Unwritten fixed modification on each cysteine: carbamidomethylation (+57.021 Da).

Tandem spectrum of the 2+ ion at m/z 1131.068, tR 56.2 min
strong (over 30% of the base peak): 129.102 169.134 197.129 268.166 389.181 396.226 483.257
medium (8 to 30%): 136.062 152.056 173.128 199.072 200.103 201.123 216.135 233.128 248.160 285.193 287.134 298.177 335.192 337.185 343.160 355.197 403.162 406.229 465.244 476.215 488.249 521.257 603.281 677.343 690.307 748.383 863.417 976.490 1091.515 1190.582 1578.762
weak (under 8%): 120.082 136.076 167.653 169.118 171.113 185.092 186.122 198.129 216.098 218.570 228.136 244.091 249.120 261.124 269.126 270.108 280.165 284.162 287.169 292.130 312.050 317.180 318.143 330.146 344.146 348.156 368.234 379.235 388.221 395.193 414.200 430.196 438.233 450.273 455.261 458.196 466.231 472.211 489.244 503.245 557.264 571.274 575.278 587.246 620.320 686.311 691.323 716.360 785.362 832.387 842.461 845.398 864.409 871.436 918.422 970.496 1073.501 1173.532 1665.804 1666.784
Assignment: SIPVAQSPYQVDIDAGVDASKT [secure, 99%]
Modified residues: none
Elemental formula: C98H157N25O36
Calculated mass: 2260.1223 Da
Matched intensity: 47%
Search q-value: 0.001
Source protein: Calponin-homology (CH) domain-containing protein (PROFUN_04164, A0A2P6NVT1)
Protein positions: 327-348
Organism: Planoprotostelium fungivorum
Measured neutral mass: 2260.121 Da
Cleavage: one end was not made by the enzyme
Peak identities: [(248.160, "y2"), (335.192, "y3"), (406.229, "y4"), (521.257, "y5"), (620.320, "y6"), (677.343, "y7"), (748.383, "y8"), (863.417, "y9"), (976.490, "y10"), (1091.515, "y11"), (1190.582, "y12"), (1578.762, "y15"), (1665.804, "y16"), (201.123, "b2"), (298.177, "b3"), (317.180, "y3-H2O"), (388.221, "y4-H2O"), (503.245, "y5-H2O"), (845.398, "y9-H2O"), (1073.501, "y11-H2O"), (280.165, "b3-H2O"), (379.235, "b4-H2O"), (450.273, "b5-H2O"), (173.128, "a2"), (244.091, "internal-DAG"), (268.166, "internal-PVA"), (269.126, "internal-AQS-H2O"), (287.134, "internal-AQS"), (287.169, "internal-ASK"), (330.146, "internal-SPY-H2O"), (343.160, "internal-QVD"), (344.146, "internal-DID"), (348.156, "internal-SPY"), (389.181, "internal-PYQ"), (396.226, "internal-PVAQ"), (476.215, "internal-QSPY"), (483.257, "internal-PVAQS"), (488.249, "internal-PYQV"), (716.360, "internal-PYQVDI"), (136.076, "imm. Y")]

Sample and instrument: The protease used was trypsin. The instrument in this experiment was Q Exactive HF.